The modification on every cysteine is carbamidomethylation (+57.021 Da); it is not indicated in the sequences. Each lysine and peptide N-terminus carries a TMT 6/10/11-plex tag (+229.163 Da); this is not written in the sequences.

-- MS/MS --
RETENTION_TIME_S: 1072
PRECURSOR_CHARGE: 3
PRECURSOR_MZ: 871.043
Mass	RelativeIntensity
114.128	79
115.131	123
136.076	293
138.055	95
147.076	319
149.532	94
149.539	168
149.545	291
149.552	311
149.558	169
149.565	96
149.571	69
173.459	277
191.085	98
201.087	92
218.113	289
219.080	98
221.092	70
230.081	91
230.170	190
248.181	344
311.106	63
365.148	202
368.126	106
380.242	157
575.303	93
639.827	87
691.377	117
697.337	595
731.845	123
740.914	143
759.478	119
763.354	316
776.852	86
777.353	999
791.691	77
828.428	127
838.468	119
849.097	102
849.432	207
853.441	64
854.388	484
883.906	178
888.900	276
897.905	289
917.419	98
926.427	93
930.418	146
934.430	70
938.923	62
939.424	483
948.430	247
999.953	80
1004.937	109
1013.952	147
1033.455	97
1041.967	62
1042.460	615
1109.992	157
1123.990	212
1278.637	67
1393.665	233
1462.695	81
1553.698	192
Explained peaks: 777.35 -> b9^2+, 1042.46 -> b15^2+, 697.34 -> b8^2+, 854.39 -> b11^2+, 939.42 -> b13-H2O^2+, 147.08 -> y1, 136.08 -> immonium Y, 218.11 -> y2, 897.91 -> b12^2+, 888.90 -> b12-H2O^2+, 948.43 -> b13^2+, 1393.67 -> b8, 1123.99 -> b16^2+, 365.15 -> y3, 1553.70 -> b9, 230.17 -> intact tag, 380.24 -> b3^2+, 1013.95 -> b14^2+, 759.48 -> b3, 1004.94 -> b14-H2O^2+, 368.13 -> internal GYM[Oxidation], 219.08 -> internal M[Oxidation]A, 191.09 -> internal M[Oxidation]A-CO, 1033.46 -> b15-H2O^2+, 575.30 -> b6^2+, 201.09 -> y2-NH3, 639.83 -> b7^2+, 221.09 -> internal GY, 1278.64 -> b7, 311.11 -> internal YM[Oxidation]
Candidate sequences: {"GKDTCEEDCPGSTMGYM[Oxidation]AQ": "secure"}
Protein match: A-kinase anchor protein 4 (AKAP4, Q5JQC9); Location: 562-580

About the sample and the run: The sample was taken from Homo sapiens. Protease for the digest: trypsin. The measurements used Orbitrap Fusion as the mass spectrometer and HCD for fragmentation.